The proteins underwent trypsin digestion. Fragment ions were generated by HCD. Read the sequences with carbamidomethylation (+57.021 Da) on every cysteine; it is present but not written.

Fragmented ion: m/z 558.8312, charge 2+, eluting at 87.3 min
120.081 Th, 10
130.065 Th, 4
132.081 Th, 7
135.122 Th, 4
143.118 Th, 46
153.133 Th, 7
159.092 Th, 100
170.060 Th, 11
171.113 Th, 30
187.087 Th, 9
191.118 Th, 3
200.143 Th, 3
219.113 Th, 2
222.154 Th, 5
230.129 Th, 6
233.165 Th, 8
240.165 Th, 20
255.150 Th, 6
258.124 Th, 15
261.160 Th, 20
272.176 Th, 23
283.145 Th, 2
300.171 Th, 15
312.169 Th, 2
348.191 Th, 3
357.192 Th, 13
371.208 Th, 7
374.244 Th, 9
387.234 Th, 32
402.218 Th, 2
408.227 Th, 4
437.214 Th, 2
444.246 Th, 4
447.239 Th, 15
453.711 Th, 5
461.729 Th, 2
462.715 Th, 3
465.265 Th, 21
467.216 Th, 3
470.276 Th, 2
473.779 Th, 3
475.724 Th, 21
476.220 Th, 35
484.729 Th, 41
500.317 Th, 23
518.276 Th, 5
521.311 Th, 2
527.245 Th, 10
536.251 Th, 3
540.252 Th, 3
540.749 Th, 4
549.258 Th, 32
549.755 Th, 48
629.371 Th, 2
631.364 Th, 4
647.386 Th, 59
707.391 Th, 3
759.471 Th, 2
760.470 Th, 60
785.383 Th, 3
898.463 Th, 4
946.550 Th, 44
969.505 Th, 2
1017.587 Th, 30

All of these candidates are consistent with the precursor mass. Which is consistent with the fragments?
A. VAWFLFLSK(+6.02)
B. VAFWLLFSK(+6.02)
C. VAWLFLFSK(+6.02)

The answer is C. The counts of b and y ions that match are 9 for A, 8 for B and 12 for C.

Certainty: 0.99
Assigned peaks:
- 120.08: F immonium
- 135.12: y1-H2O
- 143.12: a2
- 153.13: y1
- 159.09: W immonium
- 171.11: b2
- 222.15: y2-H2O
- 230.13: internal AW-CO
- 233.17: internal LF-CO
- 240.17: y2
- 258.12: internal AW
- 261.16: internal LF
- 272.18: internal WL-CO
- 300.17: internal WL
- 348.19: internal LFS
- 357.19: b3
- 371.21: internal AWL
- 374.24: internal LFL
- 387.23: y3
- 408.23: internal FLF
- 447.24: internal WLF
- 465.27: y7-NH3++
- 470.28: b4
- 473.78: y7++
- 500.32: y4
- 518.28: internal AWLF
- 521.31: internal LFLF
- 629.37: y5-H2O
- 647.39: y5
- 760.47: y6
- 946.55: y7
- 1017.59: y8